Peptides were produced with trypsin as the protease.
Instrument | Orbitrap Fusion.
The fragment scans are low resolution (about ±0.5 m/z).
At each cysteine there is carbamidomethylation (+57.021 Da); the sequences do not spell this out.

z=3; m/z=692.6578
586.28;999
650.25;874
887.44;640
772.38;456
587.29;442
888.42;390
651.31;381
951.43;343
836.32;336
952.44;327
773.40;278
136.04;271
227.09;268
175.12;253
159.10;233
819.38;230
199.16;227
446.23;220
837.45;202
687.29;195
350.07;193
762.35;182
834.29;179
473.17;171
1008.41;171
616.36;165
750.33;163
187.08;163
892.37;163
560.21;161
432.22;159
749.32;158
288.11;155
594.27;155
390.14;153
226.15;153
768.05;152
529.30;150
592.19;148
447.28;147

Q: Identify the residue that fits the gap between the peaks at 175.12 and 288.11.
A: Gap 112.99: leucine or isoleucine (L/I), residue mass 113.08.

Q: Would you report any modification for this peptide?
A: Yes, it is modified: oxidation on M15.

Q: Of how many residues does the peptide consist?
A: 19 amino acid residues.

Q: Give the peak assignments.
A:
  136.04 imm Y
  159.10 a2+
  175.12 y1+
  187.08 b2+
  288.11 y2+
  446.23 y4+
  650.25 y6+
  651.31 y6+ 13C
  749.32 y7+
  762.35 b7+
  819.38 y8-NH3+
  836.32 y8+
  837.45 y8+ 13C
  951.43 y9+ or b18++
  1008.41 b9-H2O+

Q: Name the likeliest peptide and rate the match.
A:
* VSFDSPEYTVDSVGM(ox)GTLR (almost certain)

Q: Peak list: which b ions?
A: b2 and b7.

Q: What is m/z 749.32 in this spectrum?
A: The ion at m/z 749.32 is y7+, corresponding to the last 7 residues (VGMGTLR), charge 1+.

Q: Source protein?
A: GDP-mannose 4,6-dehydratase (gmd, Q118X8), residues 96 to 114.

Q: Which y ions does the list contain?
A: y1, y2, y4, y6, y7 and y8.